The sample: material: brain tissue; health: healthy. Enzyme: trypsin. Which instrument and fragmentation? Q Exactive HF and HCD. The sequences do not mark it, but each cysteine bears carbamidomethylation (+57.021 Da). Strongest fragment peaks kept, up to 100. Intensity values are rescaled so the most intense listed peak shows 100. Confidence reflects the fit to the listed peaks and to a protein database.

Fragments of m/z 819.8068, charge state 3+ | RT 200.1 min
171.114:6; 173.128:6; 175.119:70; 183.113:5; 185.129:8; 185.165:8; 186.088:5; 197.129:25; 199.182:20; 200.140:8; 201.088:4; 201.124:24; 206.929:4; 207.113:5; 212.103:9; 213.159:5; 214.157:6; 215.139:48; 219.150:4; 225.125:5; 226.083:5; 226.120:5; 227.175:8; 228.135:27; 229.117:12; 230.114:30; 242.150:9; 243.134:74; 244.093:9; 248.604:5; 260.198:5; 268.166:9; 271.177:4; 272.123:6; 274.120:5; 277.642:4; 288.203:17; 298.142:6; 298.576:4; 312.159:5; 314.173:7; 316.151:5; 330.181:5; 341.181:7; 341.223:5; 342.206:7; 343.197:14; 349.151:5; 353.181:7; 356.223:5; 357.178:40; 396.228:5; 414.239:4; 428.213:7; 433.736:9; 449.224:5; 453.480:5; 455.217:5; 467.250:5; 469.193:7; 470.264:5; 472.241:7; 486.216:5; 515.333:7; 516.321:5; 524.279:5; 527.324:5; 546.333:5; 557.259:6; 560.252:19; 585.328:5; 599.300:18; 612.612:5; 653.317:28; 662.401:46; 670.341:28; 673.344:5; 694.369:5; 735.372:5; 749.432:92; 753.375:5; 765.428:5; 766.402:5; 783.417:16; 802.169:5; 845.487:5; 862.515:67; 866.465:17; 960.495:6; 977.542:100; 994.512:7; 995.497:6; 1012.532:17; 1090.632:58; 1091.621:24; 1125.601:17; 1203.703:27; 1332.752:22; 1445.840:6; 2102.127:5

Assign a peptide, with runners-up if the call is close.
IENLEALTQLEILDISFNLLR
P(correct): 0.99

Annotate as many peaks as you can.
* 977.542 = y8
* 749.432 = y6
* 243.134 = b2
* 175.119 = y1
* 862.515 = y7
* 1090.632 = y9
* 215.139 = a2
* 662.401 = y5
* 357.178 = b3
* 230.114 = TQ internal
* 653.317 = b6-NH3
* 670.341 = b6
* 1203.703 = y10
* 228.135 = NL internal
* 201.124 = IS internal
* 1332.752 = y11
* 199.182 = IL-CO internal
* 599.300 = b5
* 1012.532 = b9
* 1125.601 = b10
* 288.203 = y2
* 866.465 = b8-H2O
* 783.417 = b7
* 343.197 = LTQ internal
* 229.117 = LD internal
* 212.103 = TQ-H2O internal
* 244.093 = EN internal
* 242.150 = QL internal
* 185.129 = AL internal
* 200.140 = NL-CO internal
* 227.175 = IL internal
* 472.241 = TQLE internal
* 314.173 = LEA internal
* 515.333 = y4
* 994.512 = b9-H2O
* 428.213 = NLEA internal
* 1445.840 = y12
* 298.142 = DIS-H2O internal
* 214.157 = QL-CO internal
* 173.128 = IS-CO internal
* 995.497 = b9-NH3
* 349.151 = SFN internal
* 225.125 = b2-H2O
* 470.264 = b4
* 183.113 = IS-H2O internal
* 766.402 = b7-NH3
* 316.151 = DIS internal
* 845.487 = y7-NH3
* 226.083 = EN-H2O internal
* 201.088 = EA internal
* 271.177 = y2-NH3